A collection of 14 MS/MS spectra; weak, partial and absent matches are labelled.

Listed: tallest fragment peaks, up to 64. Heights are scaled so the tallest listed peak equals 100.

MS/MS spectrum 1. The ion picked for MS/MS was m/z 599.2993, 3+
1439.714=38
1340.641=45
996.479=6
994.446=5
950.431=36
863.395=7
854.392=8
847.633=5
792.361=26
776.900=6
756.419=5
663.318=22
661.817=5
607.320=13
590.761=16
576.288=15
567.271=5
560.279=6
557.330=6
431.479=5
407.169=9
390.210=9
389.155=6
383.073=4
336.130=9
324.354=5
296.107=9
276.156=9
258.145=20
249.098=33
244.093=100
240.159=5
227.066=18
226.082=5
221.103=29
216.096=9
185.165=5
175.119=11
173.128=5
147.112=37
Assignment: DQLVSSEHQQSPAIEK
Assignment confidence: 0.90
Calculated monoisotopic mass: 1794.8748 Da; Precursor mass error: +0.7 ppm; Backbone bonds with an ion: 6 of 15; Residues whose order the peaks leave open: D1-Q2, S5-S11, P12-I14
Fragment matches: y1 147.11, y2 276.16, y5 557.33, y12 1340.64, y13 1439.71, y14^2 776.90, b2 244.09, y2-H2O 258.15, y12-H2O^2 661.82, b2-H2O 226.08, b2-NH3 227.07, a2 216.10

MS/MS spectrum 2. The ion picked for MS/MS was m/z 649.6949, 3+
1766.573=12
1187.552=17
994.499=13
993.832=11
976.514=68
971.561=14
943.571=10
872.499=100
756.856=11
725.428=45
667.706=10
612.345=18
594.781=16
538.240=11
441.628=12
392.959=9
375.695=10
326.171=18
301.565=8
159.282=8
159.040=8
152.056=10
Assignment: RQVVELFVPNTFDLAAK
Assignment confidence: 0.90
Calculated monoisotopic mass: 1946.0625 Da; Precursor mass error: +0.2 ppm; Backbone bonds with an ion: 4 of 16; Residues whose order the peaks leave open: R1-E5, P9-K17
Fragment matches: y9 976.51, b5 612.35, b6 725.43, b7 872.50, b8 971.56, a8 943.57

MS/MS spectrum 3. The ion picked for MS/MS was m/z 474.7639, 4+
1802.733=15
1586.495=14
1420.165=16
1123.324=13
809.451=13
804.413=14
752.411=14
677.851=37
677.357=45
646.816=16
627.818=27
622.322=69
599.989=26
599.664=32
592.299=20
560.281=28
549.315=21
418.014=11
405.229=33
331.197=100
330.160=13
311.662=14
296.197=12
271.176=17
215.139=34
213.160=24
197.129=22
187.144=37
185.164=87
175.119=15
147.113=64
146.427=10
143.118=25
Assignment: VALRADNYAIHEVLPSK
Assignment confidence: 0.90
Calculated monoisotopic mass: 1895.0265 Da; Precursor mass error: -0.0 ppm; Backbone bonds with an ion: 4 of 16; Residues whose order the peaks leave open: A2-I10, H11-L14, P15-S16
Fragment matches: y1 147.11, y3 331.20, y7 809.45, y7^2 405.23, y16^3 599.66, a2 143.12

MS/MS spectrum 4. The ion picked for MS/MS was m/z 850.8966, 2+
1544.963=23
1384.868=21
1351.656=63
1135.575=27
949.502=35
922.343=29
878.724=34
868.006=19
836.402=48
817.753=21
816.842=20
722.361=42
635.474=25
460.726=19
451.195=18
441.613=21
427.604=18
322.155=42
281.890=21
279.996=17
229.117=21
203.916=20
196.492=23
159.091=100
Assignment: WYTDWLNPTYWR
Assignment confidence: 0.99
Calculated monoisotopic mass: 1699.7783 Da; Precursor mass error: +0.2 ppm; Backbone bonds with an ion: 6 of 11; Residues whose order the peaks leave open: W1-Y2, P8-R12
Fragment matches: y5 722.36, y6 836.40, y7 949.50, y8 1135.58, y10 1351.66, b3 451.20, a2 322.16, W immonium 159.09

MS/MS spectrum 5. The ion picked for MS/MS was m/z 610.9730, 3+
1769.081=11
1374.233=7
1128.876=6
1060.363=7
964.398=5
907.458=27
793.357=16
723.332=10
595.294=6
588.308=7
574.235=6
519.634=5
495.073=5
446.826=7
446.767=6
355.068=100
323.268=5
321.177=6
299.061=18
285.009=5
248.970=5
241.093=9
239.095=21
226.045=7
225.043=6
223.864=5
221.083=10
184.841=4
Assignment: HASLWESILAIC[+57.0215]ESSK
Assignment confidence: 0.90
Calculated monoisotopic mass: 1829.8982 Da; Precursor mass error: -0.6 ppm; Backbone bonds with an ion: 4 of 15; Residues whose order the peaks leave open: H1-W5, E6-I8, L9-A10, I11-E13, S14-K16
Fragment matches: y3 321.18, y6 723.33, y8 907.46, b5 595.29, b7-H2O 793.36

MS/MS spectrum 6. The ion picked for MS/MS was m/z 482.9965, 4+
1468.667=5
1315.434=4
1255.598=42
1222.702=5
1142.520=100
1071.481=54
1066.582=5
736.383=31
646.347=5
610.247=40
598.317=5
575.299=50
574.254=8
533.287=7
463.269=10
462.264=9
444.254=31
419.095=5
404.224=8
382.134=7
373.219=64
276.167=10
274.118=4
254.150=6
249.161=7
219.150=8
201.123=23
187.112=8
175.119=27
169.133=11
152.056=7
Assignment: IDHEDPHVQALVMAPTR
Assignment confidence: 0.99
Calculated monoisotopic mass: 1927.9574 Da; Precursor mass error: -0.3 ppm; Backbone bonds with an ion: 9 of 16; Residues whose order the peaks leave open: I1-D5, P6-Q9
Fragment matches: y1 175.12, y2 276.17, y3 373.22, y3^2 187.11, y4 444.25, y5 575.30, b5 610.25, b9 1071.48, b10 1142.52, b11 1255.60, b13-NH3 1468.67, a2 201.12, int DHE 382.13

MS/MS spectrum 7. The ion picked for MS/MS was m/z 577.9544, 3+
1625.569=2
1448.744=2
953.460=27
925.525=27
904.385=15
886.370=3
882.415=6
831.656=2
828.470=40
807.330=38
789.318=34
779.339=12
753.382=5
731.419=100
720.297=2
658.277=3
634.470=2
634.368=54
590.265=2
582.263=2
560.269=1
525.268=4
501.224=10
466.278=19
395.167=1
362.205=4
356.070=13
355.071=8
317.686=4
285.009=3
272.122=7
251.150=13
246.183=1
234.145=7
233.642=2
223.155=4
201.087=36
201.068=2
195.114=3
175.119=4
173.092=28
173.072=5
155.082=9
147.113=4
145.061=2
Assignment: SREESMSPPPPAPPPR
Assignment confidence: 0.90
Calculated monoisotopic mass: 1730.8410 Da; Precursor mass error: +0.2 ppm; Backbone bonds with an ion: 7 of 15; Residues whose order the peaks leave open: S1-M6, P11-A12
Fragment matches: y1 175.12, y4 466.28, y4^2 233.64, y6 634.37, y6^2 317.69, y7 731.42, y8 828.47, y9 925.53, b6 720.30, b7 807.33, b8 904.39, b9^2 501.22, b7-H2O 789.32, b7-H2O^2 395.17, b8-H2O 886.37, a7 779.34, int PP 195.11

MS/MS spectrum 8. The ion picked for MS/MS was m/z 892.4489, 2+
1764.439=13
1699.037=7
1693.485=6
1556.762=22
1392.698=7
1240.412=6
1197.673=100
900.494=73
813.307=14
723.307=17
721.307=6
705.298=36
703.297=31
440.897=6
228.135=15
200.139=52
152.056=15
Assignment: NIDDEPSLPLLEC[+57.0215]LR
Assignment confidence: 0.60
Fragment matches: y7 900.49, y10 1197.67, y13 1556.76, b2 228.14, a2 200.14

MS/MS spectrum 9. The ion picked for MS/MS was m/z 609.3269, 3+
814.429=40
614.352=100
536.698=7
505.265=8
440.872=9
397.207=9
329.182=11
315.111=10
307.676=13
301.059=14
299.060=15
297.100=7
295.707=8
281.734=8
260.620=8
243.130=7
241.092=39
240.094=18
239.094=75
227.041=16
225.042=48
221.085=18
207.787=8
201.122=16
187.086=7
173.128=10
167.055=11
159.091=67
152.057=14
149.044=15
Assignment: TVVNELVAWAEPGLEAK
Assignment confidence: 0.60
Fragment matches: y6 614.35, y6^2 307.68, y8 814.43, b2 201.12, y3-H2O 329.18, b4-NH3 397.21, a2 173.13, W immonium 159.09

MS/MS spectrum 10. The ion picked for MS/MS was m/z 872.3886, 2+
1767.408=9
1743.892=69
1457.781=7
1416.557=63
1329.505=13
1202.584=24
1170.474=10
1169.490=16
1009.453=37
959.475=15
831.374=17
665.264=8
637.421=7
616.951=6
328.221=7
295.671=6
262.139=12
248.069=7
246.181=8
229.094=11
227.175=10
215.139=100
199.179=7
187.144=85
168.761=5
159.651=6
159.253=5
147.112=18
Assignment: TLLSC[+57.0215]C[+57.0215]GGGNSDEFVK
Assignment confidence: 0.90
Calculated monoisotopic mass: 1742.7604 Da; Precursor mass error: +1.3 ppm; Backbone bonds with an ion: 7 of 15; Residues whose order the peaks leave open: T1-L2, G7-F14
Fragment matches: y1 147.11, y2 246.18, y10 1009.45, y11 1169.49, y12 1329.51, y12^2 665.26, y13 1416.56, b2 215.14, b3 328.22, a2 187.14, int LL-CO 199.18, int LL 227.18, int GGN 229.09, int SC[+57.0215] 248.07

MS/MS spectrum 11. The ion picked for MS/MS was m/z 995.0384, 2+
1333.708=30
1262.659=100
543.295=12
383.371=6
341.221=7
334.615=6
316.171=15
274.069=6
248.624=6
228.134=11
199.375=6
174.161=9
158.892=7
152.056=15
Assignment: AMILNLAPSASSNATTTVVK
Assignment confidence: 0.60
Fragment matches: y13 1262.66, y14 1333.71, b3 316.17, b5 543.30, int LN 228.13, int ILN 341.22

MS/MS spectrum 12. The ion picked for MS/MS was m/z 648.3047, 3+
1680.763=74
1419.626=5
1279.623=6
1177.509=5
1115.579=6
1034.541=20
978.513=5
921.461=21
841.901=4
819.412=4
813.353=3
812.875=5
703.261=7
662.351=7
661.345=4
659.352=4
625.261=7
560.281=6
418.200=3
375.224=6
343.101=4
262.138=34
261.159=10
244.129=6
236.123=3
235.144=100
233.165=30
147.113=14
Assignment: YVGGC[+57.0215]QYHVDIFEIDK
Assignment confidence: 0.90
Calculated monoisotopic mass: 1941.8931 Da; Precursor mass error: -0.4 ppm; Backbone bonds with an ion: 6 of 15; Residues whose order the peaks leave open: Y1-V2, G3-Y7, V9-E13
Fragment matches: y1 147.11, y2 262.14, y3 375.22, y8 978.51, y9 1115.58, y14 1680.76, y2-H2O 244.13, a2 235.14, int IF-CO 233.17, int IF 261.16

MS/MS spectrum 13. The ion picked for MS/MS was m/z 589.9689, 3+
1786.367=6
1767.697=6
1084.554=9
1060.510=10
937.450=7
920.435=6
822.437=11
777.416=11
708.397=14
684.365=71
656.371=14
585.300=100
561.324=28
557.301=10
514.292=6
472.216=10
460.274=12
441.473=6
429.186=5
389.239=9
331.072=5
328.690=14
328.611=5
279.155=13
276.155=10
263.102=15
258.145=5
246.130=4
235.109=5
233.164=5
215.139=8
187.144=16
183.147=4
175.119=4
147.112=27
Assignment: ADREIVFDNFTALEK
Assignment confidence: 0.99
Calculated monoisotopic mass: 1766.8839 Da; Precursor mass error: +0.5 ppm; Backbone bonds with an ion: 11 of 14; Residues whose order the peaks leave open: A1-E4
Fragment matches: y1 147.11, y2 276.16, y3 389.24, y4 460.27, y5 561.32, y6 708.40, y7 822.44, y8 937.45, b4 472.22, b5 585.30, b6 684.37, b9 1060.51, y2-H2O 258.15, y8-NH3 920.44, a5 557.30, a6 656.37, int FD-CO 235.11, int FD 263.10

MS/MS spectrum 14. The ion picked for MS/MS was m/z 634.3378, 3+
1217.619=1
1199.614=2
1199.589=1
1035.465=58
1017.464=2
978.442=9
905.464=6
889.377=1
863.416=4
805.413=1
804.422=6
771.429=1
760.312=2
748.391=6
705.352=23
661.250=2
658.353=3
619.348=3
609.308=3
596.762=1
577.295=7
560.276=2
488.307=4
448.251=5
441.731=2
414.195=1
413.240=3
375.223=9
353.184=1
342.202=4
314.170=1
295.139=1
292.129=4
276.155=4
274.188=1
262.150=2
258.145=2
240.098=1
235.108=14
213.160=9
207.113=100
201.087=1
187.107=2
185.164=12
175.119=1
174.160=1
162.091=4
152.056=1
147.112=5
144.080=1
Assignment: LVEALGTPSQTVQESVSR
Assignment confidence: 0.99
Calculated monoisotopic mass: 1899.9902 Da; Precursor mass error: +0.7 ppm; Backbone bonds with an ion: 11 of 17; Residues whose order the peaks leave open: L1-V2, L5-T7, P8-Q10, S15-V16
Fragment matches: y1 175.12, y2 262.15, y4 448.25, y5 577.30, y6 705.35, y6^2 353.18, y7 804.42, y8 905.46, y11 1217.62, y11^2 609.31, b2 213.16, b3 342.20, b4 413.24, y11-H2O 1199.61, a2 185.16, int EAL 314.17, int TPSQ 414.20

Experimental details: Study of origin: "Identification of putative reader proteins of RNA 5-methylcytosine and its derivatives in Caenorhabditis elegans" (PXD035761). The sample material stems from Caenorhabditis elegans. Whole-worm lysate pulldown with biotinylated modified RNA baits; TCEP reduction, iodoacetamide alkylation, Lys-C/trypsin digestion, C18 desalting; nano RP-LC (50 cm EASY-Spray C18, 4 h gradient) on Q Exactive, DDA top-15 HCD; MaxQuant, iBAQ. For digestion, trypsin was used. MS used: Q Exactive. Where isotope peaks gave a fragment's charge, it was converted to its singly charged m/z.